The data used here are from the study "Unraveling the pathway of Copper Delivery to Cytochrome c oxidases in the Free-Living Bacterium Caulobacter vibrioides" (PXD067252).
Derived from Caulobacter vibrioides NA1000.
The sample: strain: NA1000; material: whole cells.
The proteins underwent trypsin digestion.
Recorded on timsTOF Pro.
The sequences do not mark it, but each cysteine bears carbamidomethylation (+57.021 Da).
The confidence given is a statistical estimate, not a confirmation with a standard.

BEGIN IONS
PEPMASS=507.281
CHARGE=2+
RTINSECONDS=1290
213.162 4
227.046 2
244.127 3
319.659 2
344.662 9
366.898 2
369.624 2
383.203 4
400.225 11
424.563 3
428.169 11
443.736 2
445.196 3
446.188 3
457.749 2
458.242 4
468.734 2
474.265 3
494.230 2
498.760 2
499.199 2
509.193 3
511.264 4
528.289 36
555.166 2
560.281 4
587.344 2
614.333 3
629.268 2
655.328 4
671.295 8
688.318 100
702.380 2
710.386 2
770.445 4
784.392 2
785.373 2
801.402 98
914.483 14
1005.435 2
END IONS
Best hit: VLICQRPQ (confidence 0.99)
Backbone bonds with an ion: 6 of 7
Source protein: 8-oxo-dGTP diphosphatase (CCNA_00876, A0A0H3C810)
Location: 20-27
Organism: Caulobacter vibrioides
Precursor neutral mass: 1012.547 Da
Fragment annotation: y(5) at 688.32; y(6) at 801.40; y(4) at 528.29; y(7) at 914.48; y(3) at 400.23; y(5) 2+ at 344.66; y(5)-NH3 at 671.30; b(2) at 213.16; y(4)-NH3 at 511.26; y(3)-NH3 at 383.20; b(6) at 770.45; b(5) at 614.33; y(2) at 244.13; internal CQR at 445.20; y(7) 2+ at 457.75; prec-NH3 2+ at 498.76